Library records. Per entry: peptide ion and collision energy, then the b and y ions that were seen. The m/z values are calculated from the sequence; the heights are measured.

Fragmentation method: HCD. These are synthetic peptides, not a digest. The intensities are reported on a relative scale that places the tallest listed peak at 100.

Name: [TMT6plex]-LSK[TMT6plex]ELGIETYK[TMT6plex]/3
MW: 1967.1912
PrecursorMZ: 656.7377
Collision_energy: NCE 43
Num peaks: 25
343.254 50 b1
376.276 88 y1
385.218 4 y4++
394.276 18 b3++
430.286 21 b2
458.797 100 b4++
515.339 31 b5++
539.339 51 y2
543.850 87 b6++
600.392 26 b7++
640.387 55 y3
664.913 37 b8++
715.437 11 b9++
769.429 42 y4
769.963 3 y9++
787.544 6 b3
796.969 4 b10++
813.479 13 y10++
882.513 10 y5
916.587 16 b4
939.535 32 y6
1029.671 3 b5
1052.619 13 y7
1086.692 13 b6
1181.661 5 y8

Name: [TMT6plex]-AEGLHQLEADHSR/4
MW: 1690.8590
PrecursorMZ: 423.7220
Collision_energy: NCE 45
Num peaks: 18
175.119 42 y1
200.109 14 y3++
257.622 5 y4++
262.151 57 y2
293.141 2 y5++
301.207 32 b1
369.211 12 b5++
399.210 51 y3
430.250 64 b2
433.240 10 b6++
487.271 100 b3
514.237 8 y4
585.274 12 y5
600.355 69 b4
714.317 8 y6
737.414 8 b5
827.401 3 y7
955.459 1 y8

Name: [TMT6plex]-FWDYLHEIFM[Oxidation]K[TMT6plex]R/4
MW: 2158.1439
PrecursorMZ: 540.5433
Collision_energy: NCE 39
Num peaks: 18
175.119 8 y1
266.692 2 y2++
377.239 12 b1
402.560 33 y7+++
413.744 3 y4++
440.255 2 y8+++
470.286 14 y5++
494.609 4 y9+++
534.807 36 y6++
546.279 9 b6++
563.318 9 b2
603.337 43 y7++
610.801 15 b7++
659.879 7 y8++
667.343 5 b8++
678.345 100 b3
841.408 44 b4
954.492 22 b5

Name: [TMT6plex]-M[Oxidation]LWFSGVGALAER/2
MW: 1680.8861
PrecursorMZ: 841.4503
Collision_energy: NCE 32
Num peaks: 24
175.119 100 y1
304.162 7 y2
375.199 12 y3
377.206 63 b1
488.283 8 y4
490.290 42 b2
559.320 5 y5
616.341 24 y6
676.369 28 b3
715.410 11 y7
772.431 39 y8
823.437 20 b4
859.463 68 y9
910.469 9 b5
967.491 11 b6
1006.532 82 y10
1066.559 13 b7
1123.581 6 b8
1192.611 78 y11
1194.618 16 b9
1305.695 63 y12
1307.702 8 b10
1378.739 4 b11
1507.782 8 b12

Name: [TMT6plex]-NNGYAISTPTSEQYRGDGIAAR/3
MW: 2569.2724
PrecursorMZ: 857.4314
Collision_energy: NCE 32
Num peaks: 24
175.119 42 y1
344.213 13 b1
458.256 10 b2
487.299 100 y5
515.278 9 b3
553.789 22 y10++
659.347 16 y7
678.341 25 b4
749.378 35 b5
760.876 13 y14++
811.400 9 y15++
854.916 22 y16++
862.462 17 b6
911.458 12 y17++
946.977 13 y18++
949.494 10 b7
956.474 7 b15++
1028.508 13 y19++
1042.498 84 b17++
1050.542 19 b8
1057.019 38 y20++
1114.041 20 y21++
1163.069 13 b20++
1198.588 14 b21++

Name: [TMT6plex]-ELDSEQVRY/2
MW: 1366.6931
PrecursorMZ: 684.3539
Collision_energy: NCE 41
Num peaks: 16
182.081 4 y1
338.182 12 y2
359.213 60 b1
437.251 7 y3
472.297 21 b2
565.309 21 y4
587.324 100 b3
593.817 5 b8++
674.356 41 b4
694.352 3 y5
781.384 49 y6
803.398 47 b5
896.411 7 y7
931.457 24 b6
1009.495 10 y8
1030.525 8 b7

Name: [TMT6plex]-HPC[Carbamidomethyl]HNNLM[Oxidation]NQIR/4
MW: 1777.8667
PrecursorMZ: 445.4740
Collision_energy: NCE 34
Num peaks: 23
175.119 23 y1
184.118 14 b1++
288.203 21 y2
292.476 9 b5+++
312.660 2 b3++
330.491 51 b6+++
339.174 2 y5++
367.229 54 b1
368.185 6 b7+++
381.189 15 b4++
395.716 2 y6++
416.262 15 y3
417.197 2 b8+++
438.211 40 b5++
439.205 8 y10+++
455.211 1 b9+++
495.232 100 b6++
530.305 52 y4
551.774 21 b7++
624.313 12 b3
677.340 16 y5
761.371 2 b4
790.424 1 y6

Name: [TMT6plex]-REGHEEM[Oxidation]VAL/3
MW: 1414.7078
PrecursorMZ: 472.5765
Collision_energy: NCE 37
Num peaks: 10
132.102 18 y1
203.139 8 y2
355.201 11 b4++
419.722 14 b5++
484.243 100 b6++
515.314 1 b2
557.761 78 b7++
607.295 7 b8++
642.814 2 b9++
967.479 2 b6

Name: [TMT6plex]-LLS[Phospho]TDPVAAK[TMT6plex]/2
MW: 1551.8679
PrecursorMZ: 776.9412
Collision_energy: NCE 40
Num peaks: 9
343.254 64 b1
376.276 49 y1
447.313 33 y2
456.338 25 b2
518.350 40 y3
617.418 5 y4
714.471 100 y5
829.498 4 y6
930.546 3 y7

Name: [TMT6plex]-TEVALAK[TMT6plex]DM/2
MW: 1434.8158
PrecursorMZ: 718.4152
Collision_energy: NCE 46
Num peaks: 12
331.218 31 b1
460.260 100 b2
559.329 70 b3
622.343 13 y3
630.366 83 b4
693.380 21 y4
743.450 32 b5
806.464 9 y5
814.487 16 b6
877.501 10 y6
976.570 5 y7
1105.612 4 y8

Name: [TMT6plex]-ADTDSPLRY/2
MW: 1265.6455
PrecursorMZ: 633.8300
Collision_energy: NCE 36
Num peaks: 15
182.081 3 y1
301.207 8 b1
338.182 3 y2
416.234 28 b2
517.282 5 b3
543.293 13 b8++
548.319 8 y4
632.309 100 b4
635.351 84 y5
719.341 45 b5
750.378 2 y6
816.394 3 b6
851.426 17 y7
929.478 8 b7
966.453 5 y8